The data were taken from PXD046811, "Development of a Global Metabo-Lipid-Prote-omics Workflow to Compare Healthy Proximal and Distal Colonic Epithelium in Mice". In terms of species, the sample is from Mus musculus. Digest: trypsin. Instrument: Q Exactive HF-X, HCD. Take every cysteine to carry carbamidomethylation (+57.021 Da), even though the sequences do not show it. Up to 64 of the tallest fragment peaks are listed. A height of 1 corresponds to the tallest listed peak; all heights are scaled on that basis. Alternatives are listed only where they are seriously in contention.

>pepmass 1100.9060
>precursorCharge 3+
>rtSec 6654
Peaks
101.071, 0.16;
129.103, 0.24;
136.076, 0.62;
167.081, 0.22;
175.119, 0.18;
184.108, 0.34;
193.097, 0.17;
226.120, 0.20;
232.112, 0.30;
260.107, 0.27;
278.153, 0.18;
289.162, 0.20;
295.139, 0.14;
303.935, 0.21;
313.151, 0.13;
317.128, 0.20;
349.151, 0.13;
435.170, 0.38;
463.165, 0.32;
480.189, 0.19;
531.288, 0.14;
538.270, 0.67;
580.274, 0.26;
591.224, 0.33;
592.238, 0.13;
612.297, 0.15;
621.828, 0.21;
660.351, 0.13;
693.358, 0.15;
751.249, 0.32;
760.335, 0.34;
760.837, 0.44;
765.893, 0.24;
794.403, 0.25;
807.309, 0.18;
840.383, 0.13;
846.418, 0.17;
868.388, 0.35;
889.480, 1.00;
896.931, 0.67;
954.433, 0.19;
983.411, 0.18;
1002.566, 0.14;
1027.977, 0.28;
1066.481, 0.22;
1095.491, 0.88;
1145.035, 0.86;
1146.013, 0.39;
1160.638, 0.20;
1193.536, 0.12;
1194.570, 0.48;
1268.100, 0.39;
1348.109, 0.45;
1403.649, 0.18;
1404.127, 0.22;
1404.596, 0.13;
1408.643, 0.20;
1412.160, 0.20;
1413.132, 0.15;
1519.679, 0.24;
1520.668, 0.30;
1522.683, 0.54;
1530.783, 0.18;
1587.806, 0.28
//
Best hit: KLVETVACGGNLLMNIGPTGDGTIPVIFEER (highly likely, 90%)
Molecular formula: C144H238N38O46S2
Calculated monoisotopic mass: 3299.6894 Da
Precursor error: +2.1 ppm
Matched intensity: 17%
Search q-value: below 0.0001
From protein: Plasma alpha-L-fucosidase (Fuca2, Q99KR8)
Position in protein: 316-346
Marked peaks: y7 889.480, y15 1587.806, y4 580.274, y15^2 794.403, y14^2 765.893, b12^2 621.828, y10 1160.638, y14 1530.783, y1 175.119, y5 693.358, y8 1002.566